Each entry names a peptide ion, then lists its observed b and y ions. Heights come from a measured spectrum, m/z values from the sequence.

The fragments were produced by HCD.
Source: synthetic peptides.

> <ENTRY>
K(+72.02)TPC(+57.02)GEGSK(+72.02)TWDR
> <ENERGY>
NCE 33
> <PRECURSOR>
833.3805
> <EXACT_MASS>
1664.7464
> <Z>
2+
#m/e | rel_int | assignment
175.1190 | 36.7 | y1
290.1459 | 5.7 | y2
302.1711 | 32.2 | b2
476.2252 | 12.5 | y3
577.2729 | 17.1 | y4
616.2759 | 2.0 | b5
777.3890 | 10.4 | y5
864.4210 | 18.3 | y6
921.4424 | 63.1 | y7
1050.4851 | 16.4 | y8
1089.4882 | 2.3 | b9
1107.5065 | 100.0 | y9

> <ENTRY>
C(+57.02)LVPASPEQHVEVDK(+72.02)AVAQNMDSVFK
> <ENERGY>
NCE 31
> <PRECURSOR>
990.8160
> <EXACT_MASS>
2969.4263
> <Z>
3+
#m/e | rel_int | assignment
147.1128 | 22.4 | y1
294.1812 | 56.3 | y2
393.2496 | 6.6 | y3
480.2816 | 57.6 | y4
484.7289 | 0.4 | y8(2+)
541.2803 | 5.7 | b5
609.8004 | 3.3 | b11(2+)
705.3583 | 4.7 | y12(2+)
723.8559 | 12.4 | b13(2+)
726.3491 | 15.8 | y6
840.3920 | 25.0 | y7
926.4615 | 1.4 | y16(2+)
968.4506 | 24.9 | y8
1039.4877 | 67.3 | y9
1059.0203 | 11.9 | y18(2+)
1123.5415 | 0.7 | y19(2+)
1138.5562 | 15.0 | y10
1172.0679 | 46.3 | y20(2+)
1209.5933 | 24.7 | y11
1215.5839 | 12.0 | y21(2+)
1246.0833 | 3.4 | b22(2+)
1251.1024 | 5.3 | y22(2+)
1299.6289 | 100.0 | y23(2+)
1339.1334 | 3.1 | b24(2+)
1347.6361 | 5.7 | b12
1349.1631 | 3.9 | y24(2+)
1405.7051 | 2.1 | y25(2+)
1409.7094 | 16.4 | y12
1446.7046 | 10.1 | b13
1524.7363 | 9.6 | y13
1623.8047 | 7.2 | y14
1752.8473 | 21.2 | y15
1851.9156 | 3.4 | y16
1988.9746 | 4.7 | y17

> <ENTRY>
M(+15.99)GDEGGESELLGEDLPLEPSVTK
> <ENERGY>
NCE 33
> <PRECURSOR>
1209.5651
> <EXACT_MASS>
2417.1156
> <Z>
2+
#m/e | rel_int | assignment
147.1128 | 3.0 | y1
205.0641 | 7.7 | b2
248.1605 | 13.3 | y2
320.0911 | 13.5 | b3
347.2289 | 6.6 | y3
434.2609 | 5.4 | y4
449.1337 | 7.5 | b4
531.3137 | 100.0 | y5
660.3563 | 13.0 | y6
692.2192 | 5.4 | b7
779.2512 | 4.1 | b8
870.4931 | 57.5 | y8
908.2938 | 5.0 | b9
983.5771 | 16.1 | y9
1021.3779 | 3.8 | b10
1098.6041 | 7.0 | y10
1134.4619 | 3.6 | b11
1284.6682 | 30.3 | y12
1397.7522 | 13.6 | y13
1510.8363 | 7.4 | y14

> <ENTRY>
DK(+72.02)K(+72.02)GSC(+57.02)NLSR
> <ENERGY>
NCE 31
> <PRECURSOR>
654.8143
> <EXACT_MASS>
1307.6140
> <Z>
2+
#m/e | rel_int | assignment
175.1190 | 100.0 | y1
262.1510 | 35.8 | y2
316.1503 | 63.2 | b2
375.2350 | 8.6 | y3
410.6789 | 0.4 | b6(2+)
489.2780 | 9.2 | y4
516.2664 | 39.3 | b3
573.2878 | 4.1 | b4
597.3008 | 0.6 | y9(2+)
793.3621 | 25.4 | y7

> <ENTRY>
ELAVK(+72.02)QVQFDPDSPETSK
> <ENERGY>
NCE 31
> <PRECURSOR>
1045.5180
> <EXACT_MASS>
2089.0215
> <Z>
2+
#m/e | rel_int | assignment
147.1128 | 35.9 | y1
234.1448 | 12.7 | y2
243.1339 | 19.2 | b2
314.1711 | 45.0 | b3
335.1925 | 23.6 | y3
413.2395 | 32.7 | b4
464.2351 | 7.2 | y4
488.2169 | 17.4 | y9(2+)
561.2878 | 65.6 | y5
613.3555 | 42.2 | b5
648.3199 | 44.9 | y6
739.3439 | 8.8 | y13(2+)
741.4141 | 37.5 | b6
839.4020 | 2.3 | y14(2+)
840.4825 | 12.5 | b7
860.3996 | 100.0 | y8
924.4547 | 12.0 | y16(2+)
972.4653 | 16.4 | b17(2+)
975.4266 | 36.6 | y9
1122.4950 | 31.8 | y10
1230.6365 | 10.5 | b10
1250.5536 | 25.9 | y11
1349.6219 | 89.3 | y12
1477.6805 | 43.2 | y13
1677.7966 | 12.9 | y14
1847.9021 | 4.3 | y16

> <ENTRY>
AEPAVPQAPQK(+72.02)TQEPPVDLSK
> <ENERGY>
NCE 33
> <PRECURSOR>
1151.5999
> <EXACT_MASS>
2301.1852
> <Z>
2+
#m/e | rel_int | assignment
147.1128 | 4.9 | y1
201.0870 | 10.3 | b2
234.1448 | 7.0 | y2
298.1397 | 15.1 | b3
347.2289 | 13.8 | y3
369.1768 | 34.5 | b4
462.2558 | 7.9 | y4
468.2453 | 22.4 | b5
658.3770 | 9.9 | y6
755.4298 | 100.0 | y7
764.3937 | 5.6 | b8
769.9067 | 12.1 | y13(2+)
805.4252 | 10.5 | y14(2+)
884.4724 | 7.5 | y8
917.9809 | 33.9 | y16(2+)
1113.5786 | 15.2 | y10
1313.6947 | 8.5 | y11
1538.8060 | 49.0 | y13
1609.8431 | 8.6 | y14
1834.9545 | 44.7 | y16